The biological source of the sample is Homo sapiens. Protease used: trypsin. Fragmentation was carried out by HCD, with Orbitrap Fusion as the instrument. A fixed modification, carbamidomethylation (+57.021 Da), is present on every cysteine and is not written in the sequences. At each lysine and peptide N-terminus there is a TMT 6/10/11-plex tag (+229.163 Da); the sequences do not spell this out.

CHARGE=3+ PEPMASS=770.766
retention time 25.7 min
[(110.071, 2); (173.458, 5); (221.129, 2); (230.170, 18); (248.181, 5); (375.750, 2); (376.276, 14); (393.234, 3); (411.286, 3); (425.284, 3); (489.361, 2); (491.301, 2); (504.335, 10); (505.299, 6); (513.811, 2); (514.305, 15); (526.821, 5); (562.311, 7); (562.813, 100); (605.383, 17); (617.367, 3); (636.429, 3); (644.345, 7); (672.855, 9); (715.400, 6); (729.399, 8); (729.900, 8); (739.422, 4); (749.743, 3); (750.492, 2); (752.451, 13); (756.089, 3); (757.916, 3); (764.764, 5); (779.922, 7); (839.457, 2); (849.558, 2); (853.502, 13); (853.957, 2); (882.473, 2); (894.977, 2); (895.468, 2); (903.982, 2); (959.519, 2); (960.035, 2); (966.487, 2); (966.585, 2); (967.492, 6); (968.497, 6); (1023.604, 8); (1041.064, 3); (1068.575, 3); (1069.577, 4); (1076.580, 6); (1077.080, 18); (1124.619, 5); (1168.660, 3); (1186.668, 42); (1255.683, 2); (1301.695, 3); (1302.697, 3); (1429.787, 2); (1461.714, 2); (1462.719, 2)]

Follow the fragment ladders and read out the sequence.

For the precursor at m/z 770.766 in charge state 3+, the neutral mass is 2309.276 Da.

The y series is read from the C-terminus and starts from water plus a proton (19.018):
y1 376.276: +357.258 = K(+229.16)
y2 504.335: +128.059 = Q
y3 605.383: +101.048 = T
y4 752.451: +147.068 = F
y5 853.502: +101.051 = T
y6 966.585: +113.083 = L/I
y7 1023.604: +57.019 = G
y8 1186.668: +163.064 = Y
y9 1301.695: +115.027 = tentatively D
y10 1461.714: +160.019 = C(+57.02)
Subtract the last y ion from the whole peptide (MH+): 848.57 = a gap of unknown composition

b series, N-terminal residue first, counted from a proton (1.007):
b1 393.234: +392.227 = Y with the terminal +229.16
b2 750.492: +357.258 = K(+229.16)
b3 849.558: +99.066 = V
b5 1124.619: +275.061 = a gap that could be C(+57.02) + D

What the steps support is YKVC[gap 115.027]YGLTFTQK; they leave the rest open. Mass does not tell L from I, so L stands for either.

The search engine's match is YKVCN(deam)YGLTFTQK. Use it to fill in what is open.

N(deam) accounts for the 115.027 gap (calc. 115.027).
Calculated mass 2309.270 Da; observed 2309.276 Da.

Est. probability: 99%
Fragment ions:
376.276,y1
504.335,y2
605.383,y3
752.451,y4
853.502,y5
966.585,y6
1023.604,y7
1186.668,y8
1301.695,y9
1461.714,y10
393.234,b1
750.492,b2
375.750,b2++
849.558,b3
425.284,b3++
505.299,b4++
1124.619,b5
562.813,b5++
644.345,b6++
672.855,b7++
729.399,b8++
779.922,b9++
903.982,b11++
1168.660,y8-H2O
894.977,b11-H2O++
895.468,b11-NH3++
764.764,precursor-H2O+++
617.367,KVC internal
230.170,tag ion
729.900,b8++ iso1
1302.697,y9 iso1
1462.719,y10 iso1